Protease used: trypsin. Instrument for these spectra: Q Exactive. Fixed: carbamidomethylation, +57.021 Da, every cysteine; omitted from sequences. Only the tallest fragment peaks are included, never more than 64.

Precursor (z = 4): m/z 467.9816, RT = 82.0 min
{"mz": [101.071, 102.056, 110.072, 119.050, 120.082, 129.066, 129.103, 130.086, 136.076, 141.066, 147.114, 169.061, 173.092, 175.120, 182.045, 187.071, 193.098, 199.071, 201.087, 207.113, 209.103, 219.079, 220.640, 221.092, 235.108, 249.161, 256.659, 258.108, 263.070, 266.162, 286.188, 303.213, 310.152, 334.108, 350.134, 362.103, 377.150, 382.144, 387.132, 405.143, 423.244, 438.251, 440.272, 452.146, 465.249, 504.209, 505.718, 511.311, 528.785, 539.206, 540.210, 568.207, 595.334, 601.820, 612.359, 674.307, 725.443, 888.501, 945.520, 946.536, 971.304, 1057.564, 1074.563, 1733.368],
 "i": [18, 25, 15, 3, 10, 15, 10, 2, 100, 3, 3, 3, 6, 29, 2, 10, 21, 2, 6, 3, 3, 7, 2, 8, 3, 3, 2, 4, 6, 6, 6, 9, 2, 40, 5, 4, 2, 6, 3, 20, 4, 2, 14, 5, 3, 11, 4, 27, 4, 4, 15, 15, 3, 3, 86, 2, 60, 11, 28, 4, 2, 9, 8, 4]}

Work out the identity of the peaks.
101.07  int(GA-CO)
102.06  Imm-E
110.07  Imm-H
129.07  int(GA)
136.08  Imm-Y
169.06  b2-H2O
173.09  int(TA)
175.12  y1
187.07  b2
193.10  int(GY-CO)
201.09  int(AE)
207.11  int(AY-CO)
209.10  int(AH)
219.08  int(M(+15.99)A)
220.64  y3(2+)
221.09  int(GY)
235.11  int(AY)
258.11  int(GAE)
263.07  int(DM(+15.99))
266.16  int(HK)
286.19  y2-NH3
303.21  y2
310.15  int(TAH)
334.11  b3
350.13  int(EGY)
377.15  a4
382.14  int(M(+15.99)AY)
387.13  b4-H2O
405.14  b4
423.24  y3-NH3
440.27  y3
504.21  b5-CH4SO
511.31  y4
528.79  y9-H2O(2+)
540.21  a5
568.21  b5
595.33  y5-NH3
601.82  y11(2+)
612.36  y5
725.44  y6
888.50  y7
945.52  y8
1074.56  y9

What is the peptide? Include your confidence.
ADM(+15.99)AYVGAEGYLTAHKR
How sure: 99%

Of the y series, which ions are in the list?
y1, y2, y3, y4, y5, y6, y7, y8, y9 and y11.

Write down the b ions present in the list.
b2, b3, b4 and b5.